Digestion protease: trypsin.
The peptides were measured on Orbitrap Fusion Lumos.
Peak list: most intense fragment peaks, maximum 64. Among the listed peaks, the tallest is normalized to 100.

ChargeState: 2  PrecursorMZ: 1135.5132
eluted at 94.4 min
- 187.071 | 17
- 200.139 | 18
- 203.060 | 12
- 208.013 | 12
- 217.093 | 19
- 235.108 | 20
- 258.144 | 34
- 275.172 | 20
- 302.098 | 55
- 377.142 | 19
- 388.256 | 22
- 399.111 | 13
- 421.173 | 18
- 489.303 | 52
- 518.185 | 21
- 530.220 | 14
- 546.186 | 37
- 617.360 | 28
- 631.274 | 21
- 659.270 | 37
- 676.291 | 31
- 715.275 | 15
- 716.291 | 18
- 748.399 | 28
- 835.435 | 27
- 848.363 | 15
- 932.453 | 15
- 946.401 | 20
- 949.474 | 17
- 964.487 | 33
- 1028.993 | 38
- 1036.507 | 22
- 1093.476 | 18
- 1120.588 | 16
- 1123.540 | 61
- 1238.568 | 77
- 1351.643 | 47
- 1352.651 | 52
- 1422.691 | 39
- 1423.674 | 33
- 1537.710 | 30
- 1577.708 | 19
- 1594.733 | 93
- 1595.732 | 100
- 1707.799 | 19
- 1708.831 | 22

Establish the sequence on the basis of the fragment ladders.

With m/z 1135.5132 and charge 2+, the precursor has a neutral mass of 2269.012 Da.

Series: y; read from: C-terminus; start: water plus a proton (19.018):
y2 275.172: +256.154 = possibly K + Q (order not shown)
y3 388.256: +113.084 = L/I
y4 489.303: +101.047 = T
y5 617.360: +128.057 = Q
y6 748.399: +131.039 = M
y7 835.435: +87.036 = S
y8 949.474: +114.039 = N
y9 1036.507: +87.033 = S
y10 1123.540: +87.033 = S
y11 1238.568: +115.028 = D
y12 1351.643: +113.075 = L/I
y13 1422.691: +71.048 = A
y14 1537.710: +115.019 = D
y15 1594.733: +57.023 = G
MH+ minus the last y ion: 675.29 = a stretch of undetermined residues

b series, reading in from the N-terminus, initial value a proton (1.007):
b? 187.071: +186.064 = possibly W, or A + D, or E + G (order not shown)
b? 302.098: +115.027 = D
b? 676.291: +374.193 = a stretch of undetermined residues

What the steps support is <gap 186.064>D<gap 374.193>GDALDSSNSMQTL<gap 256.154>; they leave the rest open. Each L may be isoleucine.

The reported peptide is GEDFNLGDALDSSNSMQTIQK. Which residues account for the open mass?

186.064: GE, 186.064 by calculation
374.193: FNL, 374.195 by calculation
256.154: QK, 256.154 by calculation
Its calculated mass is 2269.017 Da, and the precursor gives 2269.012.

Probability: 99%
Fragment assignments: 1595.73 = y15 isotope, 1594.73 = y15, 1238.57 = y11, 1123.54 = y10, 302.10 = b3, 1352.65 = y12 isotope, 489.30 = y4, 1351.64 = y12, 1422.69 = y13, 546.19 = b5-NH3, 659.27 = b6-NH3, 258.14 = y2-NH3, 676.29 = b6, 1537.71 = y14, 748.40 = y6, 617.36 = y5, 835.44 = y7, 1036.51 = y9, 388.26 = y3, 275.17 = y2, 1577.71 = y15-NH3, 377.14 = int DFN, 716.29 = b7-NH3, 187.07 = b2, 949.47 = y8, 932.45 = y8-NH3